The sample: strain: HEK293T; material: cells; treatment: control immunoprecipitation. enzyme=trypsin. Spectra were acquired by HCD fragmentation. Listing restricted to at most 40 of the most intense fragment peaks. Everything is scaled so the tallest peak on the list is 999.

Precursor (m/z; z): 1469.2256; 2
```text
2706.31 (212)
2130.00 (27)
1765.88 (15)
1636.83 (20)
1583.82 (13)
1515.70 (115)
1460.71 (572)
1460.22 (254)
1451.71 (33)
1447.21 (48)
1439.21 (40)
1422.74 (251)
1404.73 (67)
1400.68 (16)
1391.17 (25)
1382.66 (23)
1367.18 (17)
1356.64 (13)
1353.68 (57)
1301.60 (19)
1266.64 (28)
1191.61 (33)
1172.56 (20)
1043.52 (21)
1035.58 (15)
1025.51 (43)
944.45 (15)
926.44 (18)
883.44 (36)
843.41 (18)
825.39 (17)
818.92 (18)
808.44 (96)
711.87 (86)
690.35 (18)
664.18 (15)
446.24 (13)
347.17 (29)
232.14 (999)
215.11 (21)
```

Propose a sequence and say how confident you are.
* GFGFVTYATVEEVDAAMNARPHKVDGR 99%

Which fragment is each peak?
215.11 [y2-NH3], 232.14 [y2], 347.17 [y3], 446.24 [y4], 711.87 [y13^2+], 808.44 [y7], 818.92 [y15^2+], 825.39 [b8-H2O], 843.41 [b8], 883.44 [y16^2+], 926.44 [b9-H2O], 944.45 [b9], 1025.51 [b10-H2O], 1035.58 [y9], 1043.52 [b10], 1172.56 [b11], 1301.60 [b12], 1367.18 [y25^2+], 1382.66 [b13-H2O], 1400.68 [b13], 1404.73 [y13-H2O], 1422.74 [y13], 1460.22 [precursor-H2O^2+], 1460.71 [precursor-NH3^2+], 1515.70 [b14], 1636.83 [y15], 1765.88 [y16], 2130.00 [b20], 2706.31 [b25]

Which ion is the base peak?
m/z 232.14 is identified as y2, representing the last 2 residues (GR), charge 1+.